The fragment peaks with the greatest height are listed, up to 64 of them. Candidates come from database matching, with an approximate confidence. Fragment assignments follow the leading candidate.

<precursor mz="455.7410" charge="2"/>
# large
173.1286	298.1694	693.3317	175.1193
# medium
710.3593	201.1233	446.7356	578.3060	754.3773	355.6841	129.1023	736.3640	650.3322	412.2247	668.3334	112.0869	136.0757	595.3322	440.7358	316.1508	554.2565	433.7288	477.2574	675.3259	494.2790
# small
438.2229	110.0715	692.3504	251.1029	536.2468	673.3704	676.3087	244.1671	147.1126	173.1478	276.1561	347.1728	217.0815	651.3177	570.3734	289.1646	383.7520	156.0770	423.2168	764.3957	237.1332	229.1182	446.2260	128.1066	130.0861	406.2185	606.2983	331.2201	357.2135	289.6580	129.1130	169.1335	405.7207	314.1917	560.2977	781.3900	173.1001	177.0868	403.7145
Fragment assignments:
- y1, 175.1193
- y2, 331.2201
- y3, 494.2790
- y4, 595.3322
- y4²⁺, 298.1694
- y5, 710.3593
- y5²⁺, 355.6841
- y6²⁺, 412.2247
- b2, 201.1233
- b3, 316.1508
- b6, 736.3640
- y2-NH3, 314.1917
- y3-NH3, 477.2574
- y4-NH3, 578.3060
- y4-H2O²⁺, 289.1646
- y4-NH3²⁺, 289.6580
- y5-H2O, 692.3504
- y5-NH3, 693.3317
- y5-NH3²⁺, 347.1728
- y6-NH3²⁺, 403.7145
- a2, 173.1286
- p-H2O²⁺, 446.7356
- internal DT, 217.0815
- internal ID, 229.1182
- internal DTYR, 536.2468
- Imm-R-NH3, 112.0869
- Imm-R, 129.1130
- Imm-Y, 136.0757
First choice: SIDTYRR
Estimated confidence: confident
Molecular formula: C38H63N13O13 | Precursor error: +0.7 ppm | Bond coverage: 6 of 6 | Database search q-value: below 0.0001 | Observed mass: 909.467 Da

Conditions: Organisms in this study: Cellulophaga lytica and Pseudosulfitobacter pseudonitzschiae. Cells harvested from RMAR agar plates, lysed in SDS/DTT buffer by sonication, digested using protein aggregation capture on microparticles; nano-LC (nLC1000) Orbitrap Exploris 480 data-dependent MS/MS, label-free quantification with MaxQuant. Cleavage enzyme: trypsin. MS2 spectra: HCD, acquired on Orbitrap Exploris 480.